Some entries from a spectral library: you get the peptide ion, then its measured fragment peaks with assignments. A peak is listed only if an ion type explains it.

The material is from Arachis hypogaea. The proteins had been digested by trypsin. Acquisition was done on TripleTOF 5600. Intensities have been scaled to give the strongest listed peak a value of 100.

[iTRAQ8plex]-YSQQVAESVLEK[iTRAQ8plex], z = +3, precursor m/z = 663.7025
	peak(136.073, 13) <Imm-Y>
	peak(201.085, 13) <int(AE)>
	peak(216.100, 12) <int(SQ)>
	peak(344.156, 13) <int(SQQ)>
	peak(440.280, 10) <y5++>
	peak(451.319, 59) <y1>
	peak(468.276, 80) <b1>
	peak(537.297, 16) <b2-H2O>
	peak(555.305, 31) <b2>
	peak(562.354, 11) <y2-H2O>
	peak(580.358, 55) <y2>
	peak(683.367, 54) <b3>
	peak(693.445, 54) <y3>
	peak(811.427, 100) <b4>
	peak(910.494, 35) <b5>
	peak(981.534, 17) <b6>
	peak(1179.591, 23) <b8-H2O>
Match confidence: 99%

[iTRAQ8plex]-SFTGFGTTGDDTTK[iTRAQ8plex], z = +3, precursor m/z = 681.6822
	peak(392.248, 39) <b1>
	peak(451.310, 100) <y1>
	peak(552.360, 56) <y2>
	peak(640.364, 29) <b3>
	peak(653.424, 25) <y3>
	peak(697.385, 72) <b4>
	peak(844.438, 34) <b5>
	peak(901.456, 41) <b6>
	peak(940.503, 28) <y6>
	peak(984.518, 29) <b7-H2O>
Match confidence: 99%